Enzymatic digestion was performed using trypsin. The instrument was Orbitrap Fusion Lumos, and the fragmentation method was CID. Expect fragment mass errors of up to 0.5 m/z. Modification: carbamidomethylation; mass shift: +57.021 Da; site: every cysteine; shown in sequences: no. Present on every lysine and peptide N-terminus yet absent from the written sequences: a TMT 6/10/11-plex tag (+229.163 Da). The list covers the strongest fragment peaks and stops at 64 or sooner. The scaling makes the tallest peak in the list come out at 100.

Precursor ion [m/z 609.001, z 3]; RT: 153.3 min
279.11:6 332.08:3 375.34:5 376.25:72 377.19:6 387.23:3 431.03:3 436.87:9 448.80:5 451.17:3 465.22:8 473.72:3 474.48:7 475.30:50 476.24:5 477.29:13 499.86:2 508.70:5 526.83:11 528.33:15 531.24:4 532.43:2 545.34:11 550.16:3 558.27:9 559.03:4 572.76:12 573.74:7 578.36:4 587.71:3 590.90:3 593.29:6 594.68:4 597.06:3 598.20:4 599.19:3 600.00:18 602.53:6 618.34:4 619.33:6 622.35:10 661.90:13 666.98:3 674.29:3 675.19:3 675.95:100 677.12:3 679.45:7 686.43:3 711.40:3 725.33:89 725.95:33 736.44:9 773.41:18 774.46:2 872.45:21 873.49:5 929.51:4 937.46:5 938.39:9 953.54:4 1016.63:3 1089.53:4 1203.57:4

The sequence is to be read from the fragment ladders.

Precursor: m/z 609.001; charge: 3+; neutral mass: 1823.981 Da.

y ions in order from the C-terminus, measured from water plus a proton (19.018):
y1 376.25: +357.23 = K(+229.16)
y2 475.30: +99.05 = V
y3 622.35: +147.05 = F
y4 679.45: +57.10 = G
y5 736.44: +56.99 = G
y7 953.54: +217.10 = a gap (could be C(+57.02) + G, in either order)
Step from the final y ion to the whole peptide (MH+): 871.45 = residues left unassigned

The b-ion series, read from the N-terminus, with a start of 1.007 (one proton):
b? 674.29: +673.28 = a gap (could be K(+229.16) + S, after taking off the terminal +229.16, in either order)
b? 773.41: +99.12 = V
b? 872.45: +99.04 = V
b? 929.51: +57.06 = G
b? 1089.53: +160.02 = C(+57.02)
b? 1203.57: +114.04 = maybe N, or G + G
From the final b ion to the full peptide (MH+, water subtracted): 603.41 = residues left unassigned

What the steps support is (673.28 Da)VVGCGGFVK; they leave the rest open.

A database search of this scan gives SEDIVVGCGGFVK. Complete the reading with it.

The gap of 673.28 is (tmt)-SEDI, calculated 673.349.
Whole peptide: calculated 1823.986 Da, measured 1823.981.

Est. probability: 99%
Peaks accounted for:
m/z 376.25: y1
m/z 377.19: y1 M+1
m/z 436.87: b6²⁺
m/z 448.80: y6²⁺
m/z 465.22: b7²⁺
m/z 475.30: y2
m/z 476.24: y2 M+1
m/z 477.29: y7²⁺
m/z 526.83: y8²⁺
m/z 545.34: b8²⁺
m/z 593.29: b10-H2O²⁺
m/z 622.35: y3
m/z 674.29: b4
m/z 675.95: b11²⁺
m/z 679.45: y4
m/z 725.33: b12²⁺
m/z 736.44: y5
m/z 773.41: b5
m/z 774.46: b5 M+1
m/z 872.45: b6
m/z 873.49: b6 M+1
m/z 929.51: b7
m/z 953.54: y7
m/z 1089.53: b8
m/z 1203.57: b10